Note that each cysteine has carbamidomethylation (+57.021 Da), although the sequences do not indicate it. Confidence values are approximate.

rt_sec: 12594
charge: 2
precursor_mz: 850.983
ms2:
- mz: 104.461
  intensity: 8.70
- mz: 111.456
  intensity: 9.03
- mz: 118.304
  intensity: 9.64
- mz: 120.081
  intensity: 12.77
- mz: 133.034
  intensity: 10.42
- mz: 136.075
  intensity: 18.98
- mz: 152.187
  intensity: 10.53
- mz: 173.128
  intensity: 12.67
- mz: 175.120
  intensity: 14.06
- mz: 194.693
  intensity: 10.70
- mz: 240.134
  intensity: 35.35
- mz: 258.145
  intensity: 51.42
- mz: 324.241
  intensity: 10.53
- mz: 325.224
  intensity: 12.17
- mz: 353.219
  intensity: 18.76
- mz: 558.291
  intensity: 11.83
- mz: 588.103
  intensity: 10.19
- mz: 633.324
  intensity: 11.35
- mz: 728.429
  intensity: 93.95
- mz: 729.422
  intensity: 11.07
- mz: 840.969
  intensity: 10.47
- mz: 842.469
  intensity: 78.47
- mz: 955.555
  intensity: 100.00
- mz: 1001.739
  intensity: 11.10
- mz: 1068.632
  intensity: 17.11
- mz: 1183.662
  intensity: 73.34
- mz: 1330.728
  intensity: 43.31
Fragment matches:
| m/z | ion |
|---|---|
| 175.120 | y1 +R |
| 728.429 | y6 |
| 842.469 | y7 +N |
| 955.555 | y8 +I |
| 1068.632 | y9 +I |
| 1183.662 | y10 +D |
| 1330.728 | y11 +F |
| 258.145 | b3 +GLS |
| 633.324 | b6 +LFD |
| 240.134 | b3-H2O |
| 353.219 | b4-H2O |
| 120.081 | immonium F |
First choice: GLSLFDIINPEIITR
Est. probability: 0.99
PTMs: none
Share of listed intensity explained: 77%
Backbone bonds with an ion: 8 of 14

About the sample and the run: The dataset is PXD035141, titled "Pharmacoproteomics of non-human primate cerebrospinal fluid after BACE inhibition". Source species: Macaca mulatta. Conditions of this sample: material: cerebrospinal fluid. The protease used was trypsin. Mass spectrometer Q Exactive, fragmentation HCD.